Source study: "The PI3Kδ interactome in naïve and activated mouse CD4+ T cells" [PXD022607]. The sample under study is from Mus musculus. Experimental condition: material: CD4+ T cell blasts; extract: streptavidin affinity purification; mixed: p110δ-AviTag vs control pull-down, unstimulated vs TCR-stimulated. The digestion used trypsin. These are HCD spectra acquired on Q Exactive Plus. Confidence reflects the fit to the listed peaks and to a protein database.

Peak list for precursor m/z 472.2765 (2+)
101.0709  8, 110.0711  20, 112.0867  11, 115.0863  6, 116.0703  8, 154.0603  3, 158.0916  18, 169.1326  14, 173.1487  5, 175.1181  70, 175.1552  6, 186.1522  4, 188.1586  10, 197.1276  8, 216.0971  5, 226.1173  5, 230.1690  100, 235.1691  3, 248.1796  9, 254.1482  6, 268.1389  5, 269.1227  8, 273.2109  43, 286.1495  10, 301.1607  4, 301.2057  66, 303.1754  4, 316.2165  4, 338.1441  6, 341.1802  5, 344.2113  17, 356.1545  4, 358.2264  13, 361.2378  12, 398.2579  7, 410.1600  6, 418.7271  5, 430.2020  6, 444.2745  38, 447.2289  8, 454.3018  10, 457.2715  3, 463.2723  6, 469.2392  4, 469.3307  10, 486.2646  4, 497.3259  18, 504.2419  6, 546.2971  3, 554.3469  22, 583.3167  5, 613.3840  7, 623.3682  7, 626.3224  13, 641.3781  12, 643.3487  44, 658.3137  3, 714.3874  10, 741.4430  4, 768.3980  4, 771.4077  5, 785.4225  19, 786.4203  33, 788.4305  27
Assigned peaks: 101.0709 -> immonium Q; 112.0867 -> immonium R-NH3; 158.0916 -> y1-NH3; 169.1326 -> int. PV-CO; 175.1181 -> y1; 197.1276 -> int. PV; 216.0971 -> int. SQ; 230.1690 -> intact tag; 254.1482 -> int. PVG; 273.2109 -> a1; 286.1495 -> y2-NH3; 301.2057 -> b1; 303.1754 -> y2; 341.1802 -> int. PVGS; 398.2579 -> b2; 430.2020 -> y4-NH3; 447.2289 -> y4; 463.2723 -> precursor-H2O²⁺; 469.2392 -> int. PVGSQ; 469.3307 -> a3; 497.3259 -> b3; 546.2971 -> y5; 554.3469 -> b4; 613.3840 -> a5; 623.3682 -> b5-H2O; 626.3224 -> y6-NH3; 641.3781 -> b5; 643.3487 -> y6
Candidates:
  [TMT6plex]-APVGSQR (confidence 99%)
Modified residues: a TMT 6/10/11-plex tag on the N-terminus | Error: -6.9 ppm | Bonds covered: 6 of 6 | Protein: Kinesin-like protein KIF14 (Kif14, L0N7N1) | Organism: Mus musculus | Observed mass: 942.538 Da | Order not fixed by the main ion series: none